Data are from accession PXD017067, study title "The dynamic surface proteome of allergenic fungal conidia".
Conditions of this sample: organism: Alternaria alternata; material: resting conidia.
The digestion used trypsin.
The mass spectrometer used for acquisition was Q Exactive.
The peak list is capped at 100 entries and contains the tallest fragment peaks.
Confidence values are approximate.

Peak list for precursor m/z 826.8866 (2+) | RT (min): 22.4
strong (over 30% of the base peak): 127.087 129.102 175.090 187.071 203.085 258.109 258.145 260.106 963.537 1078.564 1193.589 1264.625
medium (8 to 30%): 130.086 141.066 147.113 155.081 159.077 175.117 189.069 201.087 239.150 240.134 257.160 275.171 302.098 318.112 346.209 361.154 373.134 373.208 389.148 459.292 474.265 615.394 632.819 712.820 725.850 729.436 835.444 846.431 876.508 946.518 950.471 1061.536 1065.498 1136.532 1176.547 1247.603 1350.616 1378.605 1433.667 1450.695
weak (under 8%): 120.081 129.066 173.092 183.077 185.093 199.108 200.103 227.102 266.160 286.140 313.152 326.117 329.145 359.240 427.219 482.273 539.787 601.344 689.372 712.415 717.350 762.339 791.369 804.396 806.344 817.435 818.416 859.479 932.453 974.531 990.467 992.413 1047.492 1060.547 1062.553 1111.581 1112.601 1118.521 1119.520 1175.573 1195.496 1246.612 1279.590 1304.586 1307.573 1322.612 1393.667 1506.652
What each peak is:
ion	m/z
y1+ +K	147.11
y2+ +Q	275.17
y3+ +A	346.21
y4+ +L	459.29
y5+ +R	615.39
y6+ +N	729.44
y7+ +F	876.51
y8+ +S	963.54
y8++	482.27
y9+ +D	1078.56
y9++	539.79
y10+ +D	1193.59
y11+ +A	1264.63
y11++	632.82
y12+ +E	1393.67
y13+ +G	1450.70
y13++	725.85
y14++ +M	791.37
b2+ +AM	203.09
b3+ +G	260.11
b4+ +E	389.15
b12+	1307.57
b13+ +A	1378.61
b14+ +Q	1506.65
y1-H2O+	129.10
y1-NH3+	130.09
y2-H2O+	257.16
y2-NH3+	258.15
y6-NH3+	712.42
y7-NH3+	859.48
y8-NH3+	946.52
y9-H2O+	1060.55
y9-NH3+	1061.54
y10-H2O+	1175.57
y11-H2O+	1246.61
y11-NH3+	1247.60
y13-NH3+	1433.67
a2+	175.09
a4+	361.15
a13+	1350.62
int. GE-CO	159.08
int. EA-CO	173.09
int. EA-H2O	183.08
int. GE	187.07
int. MG	189.07
int. AQ	200.10
int. EA	201.09
int. GEA	258.11
int. ADD	302.10
int. MGE	318.11
int. GEAD	373.13
immonium F	120.08
Best hit: AMGEADDSFNRLAQK (confidence 0.99)
Precursor error: -2.3 ppm
Intensity explained: 70%
Cleavages seen: 14 of 14
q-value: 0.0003
Order not shown by the fragments: none